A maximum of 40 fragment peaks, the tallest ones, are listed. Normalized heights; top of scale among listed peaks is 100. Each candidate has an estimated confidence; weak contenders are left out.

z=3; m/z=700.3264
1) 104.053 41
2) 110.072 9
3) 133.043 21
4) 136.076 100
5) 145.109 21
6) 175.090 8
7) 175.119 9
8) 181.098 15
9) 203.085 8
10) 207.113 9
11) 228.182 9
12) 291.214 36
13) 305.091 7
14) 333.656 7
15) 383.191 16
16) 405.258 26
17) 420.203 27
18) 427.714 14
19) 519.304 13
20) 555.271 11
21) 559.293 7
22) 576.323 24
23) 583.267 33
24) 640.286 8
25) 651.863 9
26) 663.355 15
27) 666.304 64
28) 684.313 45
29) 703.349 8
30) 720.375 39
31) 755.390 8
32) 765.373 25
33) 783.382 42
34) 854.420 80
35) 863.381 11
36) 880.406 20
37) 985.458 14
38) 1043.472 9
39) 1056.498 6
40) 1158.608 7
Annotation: 104.053 (immonium M); 133.043 (immonium C(cam)); 136.076 (immonium Y); 145.109 (whole tag); 175.090 (int(AM-28)); 203.085 (int(AM)); 291.214 (y1); 305.091 (int(C[Carbamidomethyl]GS)); 405.258 (y2); 420.203 (b3); 519.304 (y3); 555.271 (a4); 559.293 (y4-17); 576.323 (y4); 583.267 (b4); 663.355 (y5); 666.304 (b5-18); 684.313 (b5); 703.349 (y6-17); 720.375 (y6); 755.390 (a6); 765.373 (b6-18); 783.382 (b6); 854.420 (b7); 863.381 (y7-17); 880.406 (y7); 985.458 (b8); 1043.472 (y8); 1056.498 (b9)
Call: [iTRAQ4plex]-SGMYTVAMAYC[Carbamidomethyl]GSGNNK[iTRAQ4plex] [0.99]
PTMs: an iTRAQ 4-plex tag on the N-terminus, carbamidomethylation on C11 and an iTRAQ 4-plex tag on K17
Chemical formula: C82[13C]6H139N23[15N]2O28S3
Calculated monoisotopic mass: 2097.9526 Da
Backbone bonds with an ion: 14 of 16
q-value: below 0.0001
Protein match: 26S proteasome non-ATPase regulatory subunit 1 (Psmd1, Q3TXS7)
Observed mass: 2097.957 Da

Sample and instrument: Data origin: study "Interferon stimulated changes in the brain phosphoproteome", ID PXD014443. Origin (species): Mus musculus. Recorded for this sample: material: primary astrocytes; extract: singly phosphorylated peptides; fraction: 2. For digestion, trypsin was used. MS instrument: Q Exactive.